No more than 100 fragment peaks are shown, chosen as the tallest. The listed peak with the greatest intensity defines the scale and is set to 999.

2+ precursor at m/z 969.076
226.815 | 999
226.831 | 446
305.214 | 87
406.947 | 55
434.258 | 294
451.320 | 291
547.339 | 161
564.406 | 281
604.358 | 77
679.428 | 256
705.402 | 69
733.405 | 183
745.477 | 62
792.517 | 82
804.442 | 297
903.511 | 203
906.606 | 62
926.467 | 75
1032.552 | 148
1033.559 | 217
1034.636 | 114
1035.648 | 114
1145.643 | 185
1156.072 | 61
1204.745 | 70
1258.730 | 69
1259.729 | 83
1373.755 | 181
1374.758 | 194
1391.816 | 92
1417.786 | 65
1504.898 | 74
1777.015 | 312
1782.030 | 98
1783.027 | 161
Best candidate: [TMTpro]-ELGEAVEIIDLK[TMTpro]
Chance of being right: 99%
Modifications: a TMTpro tag on the N-terminus and a TMTpro tag on K12 | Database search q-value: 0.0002 | Protein: Putative flavoprotein (Bd1997, Q6MLL1) | Location: 28-39 | Protein's organism: Bdellovibrio bacteriovorus | Precursor neutral mass: 1936.137 Da | Residues whose order the peaks leave open: none
Annotated peaks: 305.214 [cleaved tag] | 434.258 [b1] | 451.320 [y1] | 547.339 [b2] | 564.406 [y2] | 604.358 [b3] | 679.428 [y3] | 733.405 [b4] | 792.517 [y4] | 804.442 [b5] | 903.511 [b6] | 1032.552 [b7] | 1034.636 [y6] | 1035.648 [y6 iso1] | 1145.643 [b8] | 1204.745 [y8] | 1258.730 [b9] | 1259.729 [b9 iso1] | 1373.755 [b10] | 1374.758 [b10 iso1]

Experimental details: Derived from Bdellovibrio bacteriovorus HD100. Recorded for this sample: strain: HD100 and K-12 MG1655; material: cell pellet; genotype: wild type; medium: Ca/HEPES buffer. Enzymatic digestion was performed using trypsin. MS used: Orbitrap Fusion Lumos.